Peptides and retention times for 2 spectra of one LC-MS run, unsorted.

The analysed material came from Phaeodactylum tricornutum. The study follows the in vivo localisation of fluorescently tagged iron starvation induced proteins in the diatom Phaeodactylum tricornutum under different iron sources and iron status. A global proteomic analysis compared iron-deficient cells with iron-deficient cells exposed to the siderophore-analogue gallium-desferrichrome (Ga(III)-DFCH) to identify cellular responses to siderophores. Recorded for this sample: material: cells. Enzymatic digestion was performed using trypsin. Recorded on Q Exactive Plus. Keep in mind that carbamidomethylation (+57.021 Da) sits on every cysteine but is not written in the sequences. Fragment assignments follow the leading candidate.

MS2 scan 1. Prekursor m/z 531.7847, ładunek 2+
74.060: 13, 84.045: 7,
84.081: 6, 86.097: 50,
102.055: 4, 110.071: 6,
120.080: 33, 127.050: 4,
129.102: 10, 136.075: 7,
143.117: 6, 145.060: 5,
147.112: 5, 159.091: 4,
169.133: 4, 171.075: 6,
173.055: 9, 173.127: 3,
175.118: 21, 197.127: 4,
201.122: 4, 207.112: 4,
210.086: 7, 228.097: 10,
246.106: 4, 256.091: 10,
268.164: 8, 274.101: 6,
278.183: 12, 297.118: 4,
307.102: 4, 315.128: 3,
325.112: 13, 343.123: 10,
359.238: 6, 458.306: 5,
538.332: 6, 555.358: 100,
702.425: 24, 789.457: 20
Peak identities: 175.12 (y1); 359.24 (y3); 458.31 (y4); 555.36 (y5); 278.18 (y5++); 702.43 (y6); 789.46 (y7); 173.06 (b2); 274.10 (b3); 538.33 (y5-NH3); 256.09 (b3-H2O); 343.12 (b4-H2O); 145.06 (a2); 246.11 (a3); 169.13 (PV-CO internal); 197.13 (PV internal); 268.16 (PVA internal); 74.06 (immonium T); 86.10 (immonium L/I); 120.08 (immonium F)
Rank 1: N[Deamidated]GTSFPVALR 0.98
tR = 53.8 min

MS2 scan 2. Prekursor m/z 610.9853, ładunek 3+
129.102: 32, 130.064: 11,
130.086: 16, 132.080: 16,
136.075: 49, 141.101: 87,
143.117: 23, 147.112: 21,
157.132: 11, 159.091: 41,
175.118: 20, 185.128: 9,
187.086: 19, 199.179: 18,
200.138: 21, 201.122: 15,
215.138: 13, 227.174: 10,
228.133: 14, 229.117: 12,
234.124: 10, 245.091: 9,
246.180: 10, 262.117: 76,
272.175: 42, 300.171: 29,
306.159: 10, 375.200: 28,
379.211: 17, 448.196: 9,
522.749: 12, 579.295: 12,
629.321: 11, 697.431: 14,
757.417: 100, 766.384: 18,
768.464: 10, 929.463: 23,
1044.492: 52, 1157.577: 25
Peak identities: 147.11 (y1); 246.18 (y2); 757.42 (y6); 379.21 (y6++); 929.46 (y8); 1044.49 (y9); 522.75 (y9++); 1157.58 (y10); 579.30 (y10++); 766.38 (y13++); 300.17 (b2); 129.10 (y1-H2O); 130.09 (y1-NH3); 272.18 (a2); 199.18 (LL-CO internal); 200.14 (NL-CO internal); 201.12 (LN[Deamidated]-CO internal); 227.17 (LL internal); 228.13 (NL internal); 229.12 (LN[Deamidated] internal); 234.12 (FN-CO internal); 262.12 (FN internal); 375.20 (FNL internal); 448.20 (WFN internal); 159.09 (immonium W)
Rank 1: IWFNLLN[Deamidated]GDPEREVK 0.99
tR = 63.5 min